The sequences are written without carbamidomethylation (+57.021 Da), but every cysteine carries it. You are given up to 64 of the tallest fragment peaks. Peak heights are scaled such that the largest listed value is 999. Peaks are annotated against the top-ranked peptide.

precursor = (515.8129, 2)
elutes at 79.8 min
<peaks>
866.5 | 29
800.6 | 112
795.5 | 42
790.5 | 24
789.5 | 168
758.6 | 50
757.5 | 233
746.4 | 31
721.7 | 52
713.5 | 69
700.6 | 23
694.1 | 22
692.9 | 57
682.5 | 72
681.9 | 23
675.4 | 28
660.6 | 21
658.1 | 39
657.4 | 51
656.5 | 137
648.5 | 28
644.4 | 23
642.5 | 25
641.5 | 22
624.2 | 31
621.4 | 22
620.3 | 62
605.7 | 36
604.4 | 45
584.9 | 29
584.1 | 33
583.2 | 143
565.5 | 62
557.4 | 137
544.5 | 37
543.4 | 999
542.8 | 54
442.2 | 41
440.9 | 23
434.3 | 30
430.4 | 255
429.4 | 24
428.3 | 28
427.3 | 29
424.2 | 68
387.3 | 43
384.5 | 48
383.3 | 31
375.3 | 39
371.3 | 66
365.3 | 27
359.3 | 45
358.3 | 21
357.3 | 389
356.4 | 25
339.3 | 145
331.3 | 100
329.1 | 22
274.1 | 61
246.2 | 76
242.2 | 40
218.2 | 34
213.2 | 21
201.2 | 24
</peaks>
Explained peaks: 218.2 -> y2 +AK; 331.3 -> y3 +I; 430.4 -> y4 +V; 543.4 -> y5 +I; 656.5 -> y6 +I; 713.5 -> y7 +G; 800.6 -> y8 +S; 375.3 -> b4; 201.2 -> y2-17; 583.2 -> b6-18; 682.5 -> b7-18; 795.5 -> b8-18; 866.5 -> b9-18; 357.3 -> y7(2+) or b4-18; 544.5 -> y5 13C; 584.1 -> b6-18 13C; 657.4 -> y6 13C
Sequences that fit:
#1 ETSGIIVIAK, near certain, 99%
Modified residues: none | Theoretical neutral mass: 1029.6070 Da | Cleavages seen: 7 of 9 | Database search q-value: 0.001 | From protein: Pseudouridine synthase (B9G79_00715, A0A1Z3N3Y8) | Protein positions: 129-138 | Protein's organism: Bdellovibrio bacteriovorus

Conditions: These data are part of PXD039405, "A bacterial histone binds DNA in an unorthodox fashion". Conditions of this sample: organism: Bdellovibrio bacteriovorus; material: cells; extract: sucrose gradient top fraction (soluble cytosolic proteins); method: LTQ Orbitrap Velos, CID, 120 min stepped gradient. For digestion, trypsin was used. Fragmentation used: CID. MS2 resolution: low (0.5 m/z tolerance).